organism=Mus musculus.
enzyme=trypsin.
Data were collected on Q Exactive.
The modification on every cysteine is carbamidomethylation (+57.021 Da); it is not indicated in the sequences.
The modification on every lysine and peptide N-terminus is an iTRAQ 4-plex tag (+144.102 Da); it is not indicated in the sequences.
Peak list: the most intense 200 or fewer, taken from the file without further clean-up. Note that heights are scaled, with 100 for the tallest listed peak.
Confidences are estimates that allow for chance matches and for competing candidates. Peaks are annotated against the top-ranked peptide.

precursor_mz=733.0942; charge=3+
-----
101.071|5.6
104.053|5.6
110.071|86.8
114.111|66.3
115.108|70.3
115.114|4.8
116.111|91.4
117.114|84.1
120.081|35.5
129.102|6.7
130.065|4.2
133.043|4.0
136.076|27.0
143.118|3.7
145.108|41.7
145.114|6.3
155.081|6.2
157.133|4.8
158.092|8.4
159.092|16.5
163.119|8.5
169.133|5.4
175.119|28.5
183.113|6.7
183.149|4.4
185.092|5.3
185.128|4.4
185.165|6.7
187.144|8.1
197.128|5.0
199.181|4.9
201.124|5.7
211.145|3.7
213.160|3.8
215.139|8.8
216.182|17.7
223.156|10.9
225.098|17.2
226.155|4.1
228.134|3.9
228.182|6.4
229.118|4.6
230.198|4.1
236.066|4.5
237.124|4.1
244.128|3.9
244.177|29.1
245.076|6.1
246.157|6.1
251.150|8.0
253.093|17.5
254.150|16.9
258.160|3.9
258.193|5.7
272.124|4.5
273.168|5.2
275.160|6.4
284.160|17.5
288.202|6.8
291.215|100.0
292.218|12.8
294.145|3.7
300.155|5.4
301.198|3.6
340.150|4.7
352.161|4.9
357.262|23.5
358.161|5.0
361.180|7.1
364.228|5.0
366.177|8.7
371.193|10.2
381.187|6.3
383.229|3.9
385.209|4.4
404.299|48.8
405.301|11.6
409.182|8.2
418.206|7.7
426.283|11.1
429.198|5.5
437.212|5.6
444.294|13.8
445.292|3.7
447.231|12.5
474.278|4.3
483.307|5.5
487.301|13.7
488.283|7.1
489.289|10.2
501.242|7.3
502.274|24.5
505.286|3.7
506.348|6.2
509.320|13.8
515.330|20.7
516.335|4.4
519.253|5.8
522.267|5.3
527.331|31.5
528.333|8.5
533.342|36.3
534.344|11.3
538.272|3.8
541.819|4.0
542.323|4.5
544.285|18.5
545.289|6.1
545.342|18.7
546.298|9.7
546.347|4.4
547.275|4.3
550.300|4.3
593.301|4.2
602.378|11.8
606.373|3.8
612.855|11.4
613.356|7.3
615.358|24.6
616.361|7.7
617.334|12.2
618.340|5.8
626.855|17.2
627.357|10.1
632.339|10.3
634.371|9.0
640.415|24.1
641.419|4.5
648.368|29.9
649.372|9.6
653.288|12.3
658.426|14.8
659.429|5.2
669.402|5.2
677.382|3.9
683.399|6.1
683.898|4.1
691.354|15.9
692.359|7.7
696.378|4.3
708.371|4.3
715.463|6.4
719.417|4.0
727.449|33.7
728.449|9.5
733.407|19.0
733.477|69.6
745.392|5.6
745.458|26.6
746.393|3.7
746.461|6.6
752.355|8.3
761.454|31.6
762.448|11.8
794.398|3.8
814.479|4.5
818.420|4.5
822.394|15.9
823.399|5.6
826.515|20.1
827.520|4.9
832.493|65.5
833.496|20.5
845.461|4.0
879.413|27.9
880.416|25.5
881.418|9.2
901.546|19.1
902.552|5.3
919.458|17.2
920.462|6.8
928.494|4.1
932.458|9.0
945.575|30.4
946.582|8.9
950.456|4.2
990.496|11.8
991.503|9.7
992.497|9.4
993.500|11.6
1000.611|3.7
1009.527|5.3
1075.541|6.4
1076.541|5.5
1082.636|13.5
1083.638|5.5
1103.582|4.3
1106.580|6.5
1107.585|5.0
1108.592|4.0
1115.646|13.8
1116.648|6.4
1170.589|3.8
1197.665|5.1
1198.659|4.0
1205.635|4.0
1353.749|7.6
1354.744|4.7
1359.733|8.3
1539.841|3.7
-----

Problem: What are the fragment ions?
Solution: 110.071 [Imm-H], 114.111 [reporter ion], 115.108 [reporter ion], 115.114 [reporter ion], 116.111 [reporter ion], 117.114 [reporter ion], 145.108 [tag ion], 157.133 [int. LA-CO], 183.113 [int. IS-H2O], 185.128 [int. LA], 187.144 [int. TL-CO], 197.128 [int. TL-H2O], 201.124 [int. IS], 215.139 [int. TL], 216.182 [a1], 223.156 [int. HL-CO], 225.098 [int. DH-CO], 229.118 [int. LD], 244.128 [int. SVG], 244.177 [b1], 245.076 [int. DE], 251.150 [int. HL], 253.093 [int. DH], 272.124 [int. GVD], 291.215 [y1], 292.218 [y1 M+1], 300.155 [int. ALD], 340.150 [int. LDE-H2O], 352.161 [int. VDH], 357.262 [b2], 358.161 [int. LDE], 366.177 [int. DHL], 371.193 [int. VGVD], 404.299 [y2], 405.301 [y2 M+1], 409.182 [int. GVDH], 426.283 [b3-H2O], 429.198 [int. ALDE], 437.212 [int. DHLA], 444.294 [b3], 515.330 [y3-H2O], 516.335 [y3-H2O M+1], 527.331 [b4-H2O], 528.333 [b4-H2O M+1], 533.342 [y3], 534.344 [y3 M+1], 541.819 [y8 2+], 542.323 [y8 2+ M+1], 545.342 [b4], 546.347 [b4 M+1], 626.855 [b11 2+], 627.357 [b11 2+ M+1], 640.415 [b5-H2O], 641.419 [b5-H2O M+1], 648.368 [y4], 649.372 [y4 M+1], 658.426 [b5], 659.429 [b5 M+1], 677.382 [y11 2+], 683.399 [b12 2+], 683.898 [b12 2+ M+1], 727.449 [b6-H2O], 728.449 [b6-H2O M+1], 745.458 [b6], 746.461 [b6 M+1], 761.454 [y5], 814.479 [y6-H2O], 826.515 [b7-H2O], 827.520 [b7-H2O M+1], 832.493 [y6], 833.496 [y6 M+1], 901.546 [b8], 902.552 [b8 M+1], 945.575 [y7], 946.582 [y7 M+1], 1000.611 [b9], 1082.636 [y8], 1083.638 [y8 M+1], 1115.646 [b10], 1116.648 [b10 M+1], 1197.665 [y9], 1198.659 [y9 M+1], 1353.749 [y11], 1354.744 [y11 M+1], 1539.841 [y13]

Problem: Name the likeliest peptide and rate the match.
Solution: VISTLSVGVDHLALDEIK, high